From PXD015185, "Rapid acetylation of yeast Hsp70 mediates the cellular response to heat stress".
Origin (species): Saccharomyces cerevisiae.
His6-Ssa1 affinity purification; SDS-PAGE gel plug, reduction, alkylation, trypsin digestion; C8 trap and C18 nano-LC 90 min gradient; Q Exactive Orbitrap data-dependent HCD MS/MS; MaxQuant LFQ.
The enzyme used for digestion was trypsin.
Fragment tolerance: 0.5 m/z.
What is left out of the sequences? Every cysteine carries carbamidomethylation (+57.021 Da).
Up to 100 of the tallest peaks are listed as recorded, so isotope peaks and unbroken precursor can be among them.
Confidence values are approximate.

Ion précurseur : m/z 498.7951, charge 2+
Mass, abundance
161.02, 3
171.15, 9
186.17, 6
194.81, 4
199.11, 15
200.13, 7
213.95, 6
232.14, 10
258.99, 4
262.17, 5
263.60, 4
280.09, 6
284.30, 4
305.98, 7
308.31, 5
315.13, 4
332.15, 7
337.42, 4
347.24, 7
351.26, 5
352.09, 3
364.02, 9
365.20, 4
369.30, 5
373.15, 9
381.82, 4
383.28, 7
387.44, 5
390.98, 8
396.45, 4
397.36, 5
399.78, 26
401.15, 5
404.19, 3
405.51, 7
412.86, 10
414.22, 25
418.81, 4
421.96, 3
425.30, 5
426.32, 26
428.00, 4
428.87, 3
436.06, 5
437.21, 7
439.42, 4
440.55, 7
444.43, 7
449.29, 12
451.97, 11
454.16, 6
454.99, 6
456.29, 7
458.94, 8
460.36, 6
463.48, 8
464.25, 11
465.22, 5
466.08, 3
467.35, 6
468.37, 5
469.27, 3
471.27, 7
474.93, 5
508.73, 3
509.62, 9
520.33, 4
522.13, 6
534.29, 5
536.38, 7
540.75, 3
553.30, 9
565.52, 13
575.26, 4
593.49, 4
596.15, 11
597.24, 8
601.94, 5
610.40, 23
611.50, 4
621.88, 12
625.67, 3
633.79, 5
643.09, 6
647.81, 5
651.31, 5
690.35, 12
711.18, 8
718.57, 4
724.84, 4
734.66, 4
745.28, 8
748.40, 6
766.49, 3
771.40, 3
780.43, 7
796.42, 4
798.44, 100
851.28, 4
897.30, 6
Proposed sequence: VVSTIAAHAK
Match confidence: 0.98
Calculated mass: 995.5764 Da
Explained intensity: 31%
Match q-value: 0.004
Taxon: Saccharomyces cerevisiae
Precursor neutral mass: 995.576 Da
Order not fixed by the main ion series: S3-T4, I5-A6, A7-K10
Identified fragments: y8 (798.44), y8++ (399.78), y4 (426.32), y6 (610.40), b2 (199.11), y9++ (449.29), a2 (171.15), b6-H2O (553.30), y8-H2O (780.43), b4-H2O (369.30), y6 iso1 (611.50)